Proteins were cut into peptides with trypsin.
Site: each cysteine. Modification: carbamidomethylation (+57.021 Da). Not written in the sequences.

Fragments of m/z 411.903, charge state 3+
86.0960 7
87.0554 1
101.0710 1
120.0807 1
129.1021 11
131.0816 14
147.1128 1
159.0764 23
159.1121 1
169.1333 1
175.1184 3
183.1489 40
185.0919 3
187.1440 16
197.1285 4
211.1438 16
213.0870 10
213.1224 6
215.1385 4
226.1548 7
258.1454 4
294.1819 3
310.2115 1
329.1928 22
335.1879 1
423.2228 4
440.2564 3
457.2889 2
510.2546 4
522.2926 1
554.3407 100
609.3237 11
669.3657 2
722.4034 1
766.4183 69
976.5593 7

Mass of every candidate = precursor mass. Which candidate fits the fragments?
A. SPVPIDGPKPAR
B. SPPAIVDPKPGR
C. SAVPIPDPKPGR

Answer: C (SAVPIPDPKPGR). Matched b and y ions: 3 for A, 7 for B and 11 for C.

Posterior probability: 99%
Labelled peaks: 86.0960 imm(L/I), 131.0816 a2, 159.0764 b2, 169.1333 int(VP-28), 175.1184 y1, 183.1489 int(PI-28), 185.0919 int(PD-28), 197.1285 int(VP), 211.1438 int(PI), 213.0870 int(PD), 226.1548 int(PK), 258.1454 b3, 310.2115 int(VPI), 329.1928 y3, 335.1879 y6(2+), 440.2564 y8(2+), 457.2889 y4, 554.3407 y5, 669.3657 y6, 766.4183 y7, 976.5593 y9
Another precursor seems to contribute: TLVSEFK, 2+, precursor 412.23. Ions: 147.1128 y1, 215.1385 b2, 294.1819 y2, 423.2228 y3, 510.2546 y4, 609.3237 y5, 722.4034 y6